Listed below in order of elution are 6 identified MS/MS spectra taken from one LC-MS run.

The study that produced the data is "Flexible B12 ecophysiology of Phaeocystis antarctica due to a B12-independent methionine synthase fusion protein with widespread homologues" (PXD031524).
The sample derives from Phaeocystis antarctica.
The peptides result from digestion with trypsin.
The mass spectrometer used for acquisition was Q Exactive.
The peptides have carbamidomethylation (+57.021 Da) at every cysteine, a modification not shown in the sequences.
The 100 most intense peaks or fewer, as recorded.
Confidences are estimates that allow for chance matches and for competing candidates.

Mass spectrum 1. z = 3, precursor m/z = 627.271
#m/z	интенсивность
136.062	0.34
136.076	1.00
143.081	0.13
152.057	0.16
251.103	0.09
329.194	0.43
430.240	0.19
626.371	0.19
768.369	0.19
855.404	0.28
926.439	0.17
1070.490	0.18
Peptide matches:
* AAYSCADAGSASGSGHTPGR (90%)
Modified residues: only the fixed ones
Monoisotopic mass: 1878.7915 Da
Source protein: Uncharacterized protein (PANT1444_LOCUS16043, A0A7S0F3G6)
Protein's organism: Phaeocystis antarctica
Fragment matches: 329.19 is y3, 430.24 is y4, 768.37 is y8, 855.40 is y9, 926.44 is y10, 1070.49 is y12, 143.08 is b2, 251.10 is internal YS, 136.08 is imm(Y)

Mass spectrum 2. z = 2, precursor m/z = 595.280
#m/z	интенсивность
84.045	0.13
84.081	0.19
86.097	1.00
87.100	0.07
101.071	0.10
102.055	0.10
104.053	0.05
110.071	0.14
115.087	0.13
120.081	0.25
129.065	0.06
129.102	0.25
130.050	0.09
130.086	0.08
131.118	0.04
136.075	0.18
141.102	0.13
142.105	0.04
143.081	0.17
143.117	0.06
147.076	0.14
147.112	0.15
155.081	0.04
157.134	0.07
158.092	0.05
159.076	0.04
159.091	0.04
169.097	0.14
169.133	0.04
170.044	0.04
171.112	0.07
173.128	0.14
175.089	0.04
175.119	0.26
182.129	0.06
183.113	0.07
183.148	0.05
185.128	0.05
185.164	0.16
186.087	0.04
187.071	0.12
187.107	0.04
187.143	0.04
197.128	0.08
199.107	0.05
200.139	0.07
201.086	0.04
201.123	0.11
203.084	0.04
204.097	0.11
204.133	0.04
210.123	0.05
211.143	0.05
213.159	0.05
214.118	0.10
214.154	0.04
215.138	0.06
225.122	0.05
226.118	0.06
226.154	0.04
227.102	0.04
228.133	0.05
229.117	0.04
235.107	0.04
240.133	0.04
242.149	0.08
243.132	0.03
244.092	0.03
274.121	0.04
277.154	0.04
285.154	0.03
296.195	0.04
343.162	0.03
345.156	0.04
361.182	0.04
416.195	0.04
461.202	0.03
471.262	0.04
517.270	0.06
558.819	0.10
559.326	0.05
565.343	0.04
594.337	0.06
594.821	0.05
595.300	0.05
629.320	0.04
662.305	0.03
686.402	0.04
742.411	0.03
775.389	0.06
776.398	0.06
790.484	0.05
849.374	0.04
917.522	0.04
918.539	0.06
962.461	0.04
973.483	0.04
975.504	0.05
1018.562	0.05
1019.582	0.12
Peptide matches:
* AAAMAAELAADGQ (99%)
Modified residues: none
Monoisotopic mass: 1188.5445 Da
Source protein: ATP synthase subunit beta (PANT1444_LOCUS20575, A0A7S0I4T9)
Protein's organism: Phaeocystis antarctica
Fragment matches: 147.08 is y1, 204.10 is y2, 461.20 is y5, 143.08 is b2, 214.12 is b3, 345.16 is b4, 416.20 is b5, 129.07 is y1-H2O, 130.05 is y1-NH3, 186.09 is y2-H2O, 187.07 is y2-NH3, 115.09 is a2, 244.09 is internal ADG, 274.12 is internal AAM, 84.05 is imm(E-H2O), 86.10 is imm(L/I), 101.07 is imm(Q), 102.06 is imm(E), 104.05 is imm(M), 87.10 is imm(L/I) iso1

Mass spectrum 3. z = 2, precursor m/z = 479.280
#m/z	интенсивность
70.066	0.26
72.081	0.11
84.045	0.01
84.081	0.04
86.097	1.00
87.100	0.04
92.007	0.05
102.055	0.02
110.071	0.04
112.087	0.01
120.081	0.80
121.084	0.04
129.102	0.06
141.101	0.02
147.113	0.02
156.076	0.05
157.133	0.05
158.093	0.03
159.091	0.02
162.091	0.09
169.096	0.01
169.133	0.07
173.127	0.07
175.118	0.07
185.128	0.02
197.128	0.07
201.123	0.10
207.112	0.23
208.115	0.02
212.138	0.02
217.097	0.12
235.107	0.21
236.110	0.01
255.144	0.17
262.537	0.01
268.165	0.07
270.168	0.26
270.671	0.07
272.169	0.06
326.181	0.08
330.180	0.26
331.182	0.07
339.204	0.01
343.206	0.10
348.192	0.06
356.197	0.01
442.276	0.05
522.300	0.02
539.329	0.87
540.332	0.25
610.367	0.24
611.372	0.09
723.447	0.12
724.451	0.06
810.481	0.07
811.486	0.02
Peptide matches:
* FSLAPVAPR (99%)
Modified residues: none
Monoisotopic mass: 956.5444 Da
Source protein: Phosphoglycerate kinase (PANT1444_LOCUS16923, A0A7S0F4H3)
Protein's organism: Phaeocystis antarctica
Fragment matches: 175.12 is y1, 272.17 is y2, 343.21 is y3, 442.28 is y4, 539.33 is y5, 270.17 is y5++, 610.37 is y6, 723.45 is y7, 810.48 is y8, 235.11 is b2, 348.19 is b3, 158.09 is y1-NH3, 255.14 is y2-NH3, 326.18 is y3-NH3, 522.30 is y5-NH3, 217.10 is b2-H2O, 330.18 is b3-H2O, 207.11 is a2, 141.10 is internal AP-CO, 157.13 is internal LA-CO, 169.10 is internal AP, 169.13 is internal PV-CO, 173.13 is internal SL-CO, 185.13 is internal LA, 197.13 is internal PV, 201.12 is internal SL, 268.17 is internal APV, 339.20 is internal APVA, 70.07 is imm(P), 72.08 is imm(V), 86.10 is imm(L/I), 112.09 is imm(R-NH3), 120.08 is imm(F), 87.10 is imm(L/I) iso1, 121.08 is imm(F) iso1, 208.12 is a2 iso1, 236.11 is b2 iso1, 270.67 is y5++ iso1, 331.18 is b3-H2O iso1, 540.33 is y5 iso1, 611.37 is y6 iso1, 724.45 is y7 iso1, 811.49 is y8 iso1

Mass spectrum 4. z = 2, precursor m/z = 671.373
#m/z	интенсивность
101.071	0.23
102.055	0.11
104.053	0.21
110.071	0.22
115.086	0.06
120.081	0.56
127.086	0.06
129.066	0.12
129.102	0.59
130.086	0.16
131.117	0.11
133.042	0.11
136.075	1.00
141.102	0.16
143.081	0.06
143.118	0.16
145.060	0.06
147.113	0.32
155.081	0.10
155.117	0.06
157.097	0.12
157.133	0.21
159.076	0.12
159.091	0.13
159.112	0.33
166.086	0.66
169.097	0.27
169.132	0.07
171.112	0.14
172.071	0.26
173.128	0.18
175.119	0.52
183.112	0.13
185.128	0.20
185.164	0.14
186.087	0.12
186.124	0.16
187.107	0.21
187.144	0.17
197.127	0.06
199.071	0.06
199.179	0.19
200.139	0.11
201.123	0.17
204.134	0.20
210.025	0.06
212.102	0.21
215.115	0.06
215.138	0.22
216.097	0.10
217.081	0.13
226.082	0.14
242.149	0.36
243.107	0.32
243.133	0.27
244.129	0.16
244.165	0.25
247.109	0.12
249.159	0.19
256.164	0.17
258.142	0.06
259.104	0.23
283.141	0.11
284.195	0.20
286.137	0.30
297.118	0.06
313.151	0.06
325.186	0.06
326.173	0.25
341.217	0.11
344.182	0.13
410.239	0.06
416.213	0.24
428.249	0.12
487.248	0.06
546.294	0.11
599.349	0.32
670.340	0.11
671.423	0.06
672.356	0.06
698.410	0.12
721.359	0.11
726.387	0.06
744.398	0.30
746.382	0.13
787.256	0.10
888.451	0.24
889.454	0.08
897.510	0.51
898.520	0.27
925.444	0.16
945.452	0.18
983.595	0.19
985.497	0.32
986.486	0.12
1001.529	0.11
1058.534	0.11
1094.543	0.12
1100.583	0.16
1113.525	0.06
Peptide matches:
* LGILGNTSVAPDGK (90%)
Modified residues: none
Monoisotopic mass: 1340.7300 Da
Source protein: RRM domain-containing protein (PANT1444_LOCUS6156, A0A7S0HIV9)
Protein's organism: Phaeocystis antarctica
Fragment matches: 147.11 is y1, 204.13 is y2, 416.21 is y4, 487.25 is y5, 888.45 is y9, 945.45 is y10, 1058.53 is y11, 171.11 is b2, 284.20 is b3, 129.10 is y1-H2O, 130.09 is y1-NH3, 186.12 is y2-H2O, 187.11 is y2-NH3, 143.12 is a2, 889.45 is y9 iso1

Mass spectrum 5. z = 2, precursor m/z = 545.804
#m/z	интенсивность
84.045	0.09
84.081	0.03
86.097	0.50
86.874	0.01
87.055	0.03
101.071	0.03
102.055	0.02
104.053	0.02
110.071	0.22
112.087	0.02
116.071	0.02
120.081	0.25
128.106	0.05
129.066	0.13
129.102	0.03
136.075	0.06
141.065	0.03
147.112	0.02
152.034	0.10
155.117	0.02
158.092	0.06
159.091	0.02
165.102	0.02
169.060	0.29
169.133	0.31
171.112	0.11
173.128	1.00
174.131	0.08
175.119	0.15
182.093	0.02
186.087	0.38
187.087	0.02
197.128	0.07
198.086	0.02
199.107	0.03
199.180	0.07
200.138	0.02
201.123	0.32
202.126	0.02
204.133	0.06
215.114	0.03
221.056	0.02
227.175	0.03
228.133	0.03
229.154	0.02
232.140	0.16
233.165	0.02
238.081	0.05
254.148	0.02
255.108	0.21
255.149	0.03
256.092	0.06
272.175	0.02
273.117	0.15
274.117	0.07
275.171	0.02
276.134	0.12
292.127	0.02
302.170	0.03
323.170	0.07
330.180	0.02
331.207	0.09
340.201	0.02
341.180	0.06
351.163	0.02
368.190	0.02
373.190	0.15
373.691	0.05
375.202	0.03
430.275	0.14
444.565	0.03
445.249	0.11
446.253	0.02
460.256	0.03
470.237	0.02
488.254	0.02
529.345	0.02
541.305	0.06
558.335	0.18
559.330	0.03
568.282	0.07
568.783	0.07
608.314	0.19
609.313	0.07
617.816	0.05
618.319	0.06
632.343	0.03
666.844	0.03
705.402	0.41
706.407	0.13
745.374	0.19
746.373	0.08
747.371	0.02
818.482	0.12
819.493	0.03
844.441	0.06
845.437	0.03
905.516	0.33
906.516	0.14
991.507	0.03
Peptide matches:
* GQSLFQVVGR (99%)
Modified residues: none
Monoisotopic mass: 1089.5931 Da
Source protein: Large ribosomal subunit protein eL20 domain-containing protein (PANT1444_LOCUS13721, A0A7S0HMV8)
Protein's organism: Phaeocystis antarctica
Fragment matches: 175.12 is y1, 232.14 is y2, 331.21 is y3, 430.28 is y4, 558.34 is y5, 705.40 is y6, 818.48 is y7, 905.52 is y8, 186.09 is b2, 273.12 is b3, 215.11 is y2-NH3, 541.31 is y5-NH3, 169.06 is b2-NH3, 255.11 is b3-H2O, 256.09 is b3-NH3, 368.19 is b4-H2O, 158.09 is a2, 200.14 is internal QV-CO, 228.13 is internal QV, 276.13 is internal FQ, 375.20 is internal FQV, 84.05 is imm(Q-NH3), 86.10 is imm(L/I), 101.07 is imm(Q), 112.09 is imm(R-NH3), 120.08 is imm(F), 706.41 is y6 iso1, 819.49 is y7 iso1, 906.52 is y8 iso1
Likely also present: SITPVGSFVHYGNVR/3 at m/z 544.95, with 201.12 is b2, 302.17 is b3, 445.25 is y4, 608.31 is y5, 745.37 is y6, 844.44 is y7, 991.51 is y8

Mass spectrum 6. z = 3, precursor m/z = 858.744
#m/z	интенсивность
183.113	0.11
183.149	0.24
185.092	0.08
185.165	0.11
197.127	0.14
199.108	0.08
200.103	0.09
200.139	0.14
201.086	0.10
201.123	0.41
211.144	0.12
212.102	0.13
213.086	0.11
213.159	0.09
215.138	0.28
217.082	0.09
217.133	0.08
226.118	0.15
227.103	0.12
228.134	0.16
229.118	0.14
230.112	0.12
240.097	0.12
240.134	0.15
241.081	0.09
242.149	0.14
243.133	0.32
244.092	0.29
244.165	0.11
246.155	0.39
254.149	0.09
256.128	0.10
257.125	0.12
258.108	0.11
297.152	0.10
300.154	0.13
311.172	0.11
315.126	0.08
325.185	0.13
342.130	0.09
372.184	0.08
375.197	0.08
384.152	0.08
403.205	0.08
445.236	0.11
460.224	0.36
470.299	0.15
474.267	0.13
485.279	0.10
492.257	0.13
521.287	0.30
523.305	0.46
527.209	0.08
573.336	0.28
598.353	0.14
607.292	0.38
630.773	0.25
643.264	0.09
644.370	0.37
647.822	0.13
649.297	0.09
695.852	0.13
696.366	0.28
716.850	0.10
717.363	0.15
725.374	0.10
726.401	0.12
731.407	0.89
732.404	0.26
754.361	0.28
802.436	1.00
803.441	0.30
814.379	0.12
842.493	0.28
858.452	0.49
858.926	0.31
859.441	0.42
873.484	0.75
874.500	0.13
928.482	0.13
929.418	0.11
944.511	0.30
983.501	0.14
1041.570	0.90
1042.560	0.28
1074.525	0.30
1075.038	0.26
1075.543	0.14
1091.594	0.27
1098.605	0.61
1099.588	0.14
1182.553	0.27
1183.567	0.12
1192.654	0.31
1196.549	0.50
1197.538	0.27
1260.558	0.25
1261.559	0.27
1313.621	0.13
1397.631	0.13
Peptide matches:
* LGATSWESPDGNGGFGPAAASAVVEAR (99%)
Modified residues: none
Monoisotopic mass: 2573.2146 Da
Source protein: Peptidase M41 domain-containing protein (PANT1444_LOCUS16441, A0A6T7TIZ0)
Protein's organism: Phaeocystis antarctica
Fragment matches: 246.16 is y2, 375.20 is y3, 474.27 is y4, 573.34 is y5, 644.37 is y6, 731.41 is y7, 802.44 is y8, 873.48 is y9, 944.51 is y10, 1041.57 is y11, 521.29 is y11++, 1098.61 is y12, 242.15 is b3, 929.42 is b9, 325.19 is b4-H2O, 814.38 is b8-H2O, 212.10 is internal GAT-H2O, 226.12 is internal GPA, 230.11 is internal GAT, 240.13 is internal PAA, 297.15 is internal GPAA, 300.15 is internal VEA, 311.17 is internal PAAA, 384.15 is internal PDGN, 732.40 is y7 iso1, 803.44 is y8 iso1